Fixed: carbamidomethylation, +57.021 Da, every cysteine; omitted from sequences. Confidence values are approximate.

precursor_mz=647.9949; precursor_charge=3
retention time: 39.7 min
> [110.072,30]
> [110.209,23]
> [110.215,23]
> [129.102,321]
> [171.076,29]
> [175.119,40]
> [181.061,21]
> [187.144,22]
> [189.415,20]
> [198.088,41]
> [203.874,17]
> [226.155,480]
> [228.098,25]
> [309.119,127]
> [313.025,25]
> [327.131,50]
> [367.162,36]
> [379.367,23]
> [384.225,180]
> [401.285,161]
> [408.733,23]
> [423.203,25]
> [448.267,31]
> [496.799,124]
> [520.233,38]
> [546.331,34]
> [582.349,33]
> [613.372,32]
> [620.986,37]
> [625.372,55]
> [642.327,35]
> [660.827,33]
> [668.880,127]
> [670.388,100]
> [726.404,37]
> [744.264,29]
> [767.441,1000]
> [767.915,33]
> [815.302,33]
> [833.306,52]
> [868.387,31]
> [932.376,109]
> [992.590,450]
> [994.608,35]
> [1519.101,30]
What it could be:
- QSQM(+15.99)DSSAVPKPGPDLLR, probability 0.99
Intensity explained: 75%
Cleavages seen: 11 of 17
Protein: Methyl-CpG-binding domain protein 5 (MBD5, Q9P267)
Position in protein: 672-689
Stretches of unproven order: Q1-M4, S7-A8, P14-D15
Peak identities:
- 175.12: y1
- 198.09: b2-18
- 226.16: internal PK
- 327.13: b3-17
- 367.16: internal PGPD
- 384.23: y7^2
- 401.29: y3
- 448.27: y8^2
- 496.80: y9^2
- 546.33: y10^2
- 613.37: y5
- 625.37: y12^2
- 642.33: precursor-17^3
- 668.88: y13^2
- 670.39: y6
- 726.40: y14^2
- 767.44: y7
- 833.31: b8-18
- 932.38: b9-18
- 992.59: y9

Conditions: Derived from Homo sapiens. Proteins were digested with trypsin. Fragment ions were generated by HCD.